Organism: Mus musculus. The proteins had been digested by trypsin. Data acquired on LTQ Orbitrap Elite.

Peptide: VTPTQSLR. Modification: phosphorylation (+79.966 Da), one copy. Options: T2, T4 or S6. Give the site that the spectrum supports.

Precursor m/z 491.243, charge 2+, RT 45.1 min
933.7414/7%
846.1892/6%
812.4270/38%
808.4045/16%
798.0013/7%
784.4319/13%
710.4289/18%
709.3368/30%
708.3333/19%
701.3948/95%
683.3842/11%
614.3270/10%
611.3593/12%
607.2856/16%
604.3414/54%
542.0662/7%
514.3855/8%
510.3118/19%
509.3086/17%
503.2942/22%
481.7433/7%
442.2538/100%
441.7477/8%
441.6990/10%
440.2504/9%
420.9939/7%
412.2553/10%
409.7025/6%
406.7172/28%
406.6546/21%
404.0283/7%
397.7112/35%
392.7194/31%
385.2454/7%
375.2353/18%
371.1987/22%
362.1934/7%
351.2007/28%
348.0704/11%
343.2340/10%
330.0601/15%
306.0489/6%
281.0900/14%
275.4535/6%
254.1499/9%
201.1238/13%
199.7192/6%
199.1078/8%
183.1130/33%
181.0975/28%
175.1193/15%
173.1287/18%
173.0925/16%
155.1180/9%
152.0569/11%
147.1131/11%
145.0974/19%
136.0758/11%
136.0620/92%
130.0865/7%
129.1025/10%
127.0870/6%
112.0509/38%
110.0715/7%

Modification site T2, peptide VT(ph)PTQSLR. Take y6++ at 351.2007, y5 at 604.3414 and y6 at 701.3948: this evidence fits T2 and not T4. Checked against y6++ at 351.2007, y5 at 604.3414 and y6 at 701.3948: T2 fits, no fit for S6.

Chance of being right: 99%
Fragment matches:
* 175.1193 = y1
* 183.1130 = b2-H3PO4
* 281.0900 = b2
* 351.2007 = y6++
* 375.2353 = y3
* 392.7194 = y7-H3PO4++
* 442.2538 = precursor-H3PO4++
* 503.2942 = y4
* 604.3414 = y5
* 683.3842 = y6-H2O
* 701.3948 = y6
* 784.4319 = y7-H3PO4